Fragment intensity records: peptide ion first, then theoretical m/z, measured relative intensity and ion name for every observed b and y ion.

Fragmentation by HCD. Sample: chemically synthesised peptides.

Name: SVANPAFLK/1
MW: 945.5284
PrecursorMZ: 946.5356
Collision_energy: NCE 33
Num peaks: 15
147.113 7 y1
187.108 16 b2
258.145 11 b3
260.197 10 y2
372.188 22 b4
407.265 28 y3
469.241 9 b5
478.302 5 y4
540.278 20 b6
575.355 100 y5
687.346 16 b7
689.398 13 y6
760.435 14 y7
800.430 6 b8
859.504 1 y8

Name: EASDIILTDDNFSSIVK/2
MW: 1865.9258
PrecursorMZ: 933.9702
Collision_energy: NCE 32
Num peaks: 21
147.113 16 y1
201.087 23 b2
246.181 23 y2
288.119 9 b3
359.265 11 y3
403.146 100 b4
446.297 25 y4
516.230 91 b5
533.329 32 y5
629.314 31 b6
680.398 12 y6
742.398 4 b7
794.441 21 y7
909.468 19 y8
1024.495 35 y9
1125.542 92 y10
1238.626 100 y11
1351.710 60 y12
1464.794 6 y13
1579.821 3 y14
1666.853 2 y15

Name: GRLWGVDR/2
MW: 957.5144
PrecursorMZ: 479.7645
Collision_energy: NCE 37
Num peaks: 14
175.119 100 y1
214.130 17 b2
285.661 1 b5++
290.146 5 y2
327.214 4 b3
389.214 3 y3
446.236 35 y4
451.254 3 y7++
513.293 5 b4
570.315 18 b5
632.315 35 y5
669.383 10 b6
745.399 24 y6
784.410 34 b7

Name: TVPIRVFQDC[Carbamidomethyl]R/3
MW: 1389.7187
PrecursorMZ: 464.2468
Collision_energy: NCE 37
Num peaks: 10
175.119 60 y1
201.123 15 b2
335.150 100 y2
450.177 6 y3
490.740 8 y7++
547.282 20 y8++
578.235 4 y4
595.809 52 y9++
725.304 8 y5
824.372 13 y6

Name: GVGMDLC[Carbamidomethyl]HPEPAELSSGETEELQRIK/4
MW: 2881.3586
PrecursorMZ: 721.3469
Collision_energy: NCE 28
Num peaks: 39
147.113 3 y1
157.097 19 b2
214.119 15 b3
260.197 1 y2
345.159 1 b4
416.298 3 y3
460.186 1 b5
508.790 5 y8++
544.357 3 y4
573.312 1 y9++
596.311 4 y16+++
601.822 4 y10++
645.338 6 y11++
657.441 4 y5
671.676 1 y18+++
688.854 11 y12++
717.362 17 y19+++
745.396 5 y13++
770.706 6 y20+++
786.483 5 y6
808.401 6 y21+++
809.918 3 y14++
845.436 2 y15++
846.743 28 y22+++
890.423 11 y23+++
893.963 17 y16++
909.430 100 y24+++
915.526 5 y7
958.484 2 y17++
1007.010 34 y18++
1016.573 7 y8
1075.540 7 y19++
1145.616 2 y9
1155.555 1 y20++
1202.638 5 y10
1234.041 2 b23++
1269.611 1 y22++
1289.670 4 y11
1376.702 5 y12

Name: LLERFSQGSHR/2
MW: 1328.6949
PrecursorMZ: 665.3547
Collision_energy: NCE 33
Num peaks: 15
175.119 100 y1
227.175 15 b2
312.178 6 y2
356.218 6 b3
456.231 10 y4
487.749 42 y8++
512.319 10 b4
552.271 8 y9++
578.299 9 b10++
584.290 8 y5
671.322 17 y6
818.390 26 y7
931.500 6 b8
1018.532 20 b9
1155.591 45 b10

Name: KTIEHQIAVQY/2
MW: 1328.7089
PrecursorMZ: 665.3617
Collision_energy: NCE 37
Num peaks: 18
182.081 57 y1
230.150 8 b2
305.171 8 b5++
310.140 36 y2
343.234 5 b3
369.201 100 b6++
425.743 51 b7++
461.261 82 b8++
472.277 7 b4
510.795 16 b9++
593.329 8 y5
609.336 72 b5
737.394 71 b6
850.478 43 b7
858.447 5 y7
921.515 75 b8
1020.584 52 b9
1148.642 5 b10

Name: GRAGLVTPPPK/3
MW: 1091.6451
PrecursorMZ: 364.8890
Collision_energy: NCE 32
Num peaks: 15
147.113 22 y1
171.113 12 y3++
219.639 18 y4++
244.166 48 y2
270.163 1 y5++
285.167 3 b3
328.198 4 b7++
341.218 100 y3
342.188 10 b4
438.271 49 y4
455.272 76 b5
539.319 8 y5
554.341 40 b6
638.387 2 y6
655.389 4 b7

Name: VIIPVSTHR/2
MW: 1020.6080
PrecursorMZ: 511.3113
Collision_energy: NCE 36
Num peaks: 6
175.119 10 y1
213.160 8 b2
300.167 1 y5++
405.235 16 y7++
599.326 100 y5
809.463 75 y7

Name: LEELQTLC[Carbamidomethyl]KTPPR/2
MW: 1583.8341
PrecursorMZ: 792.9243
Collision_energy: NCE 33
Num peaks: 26
175.119 17 y1
243.134 71 b2
272.172 9 y2
369.224 100 y3
372.177 70 b3
470.272 31 y4
485.261 13 b4
486.768 4 y8++
550.798 8 y9++
598.367 16 y5
607.340 16 y10++
613.319 4 b5
671.861 23 y11++
714.367 6 b6
736.382 10 y12++
758.398 42 y6
827.451 4 b7
871.482 28 y7
972.530 59 y8
987.482 1 b8
1100.588 42 y9
1115.577 1 b9
1213.672 15 y10
1216.624 10 b10
1342.715 12 y11
1471.757 1 y12

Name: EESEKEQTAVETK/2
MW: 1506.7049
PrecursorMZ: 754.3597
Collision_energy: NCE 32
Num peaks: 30
147.113 32 y1
248.160 100 y2
259.092 21 b2
346.124 7 b3
377.203 44 y3
475.167 8 b4
476.271 26 y4
481.209 3 b8++
516.728 5 b9++
517.280 26 y9++
547.309 22 y5
566.262 2 b10++
581.801 6 y10++
603.262 5 b5
625.317 60 y11++
630.783 1 b11++
648.356 29 y6
689.838 20 y12++
732.305 15 b6
776.415 28 y7
860.363 8 b7
905.457 66 y8
961.411 7 b8
1032.448 13 b9
1033.552 34 y9
1131.516 13 b10
1162.595 8 y10
1249.627 22 y11
1260.559 14 b11
1361.607 4 b12

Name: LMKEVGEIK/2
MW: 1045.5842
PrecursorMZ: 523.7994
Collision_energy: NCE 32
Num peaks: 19
147.113 34 y1
245.132 15 b2
260.197 48 y2
373.227 3 b3
389.239 2 y3
394.205 1 b7++
401.737 58 y7++
446.261 24 y4
450.747 1 b8++
467.257 44 y8++
502.269 12 b4
545.329 35 y5
601.338 4 b5
658.359 2 b6
674.372 66 y6
787.402 15 b7
802.467 100 y7
900.486 3 b8
933.507 24 y8

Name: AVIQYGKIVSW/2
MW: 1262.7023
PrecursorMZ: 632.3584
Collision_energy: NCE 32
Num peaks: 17
171.113 62 b2
205.097 71 y1
284.197 22 b3
292.129 100 y2
412.255 14 b4
504.282 4 y4
547.306 5 y9++
575.319 11 b5
632.340 25 b6
689.398 53 y6
760.435 10 b7
852.461 63 y7
873.519 36 b8
972.588 23 b9
980.520 18 y8
1059.620 5 b10
1093.604 13 y9

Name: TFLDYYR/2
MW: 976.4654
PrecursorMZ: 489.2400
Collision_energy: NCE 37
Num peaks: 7
175.119 47 y1
249.123 22 b2
338.182 9 y2
501.246 91 y3
616.273 61 y4
729.357 100 y5
876.425 8 y6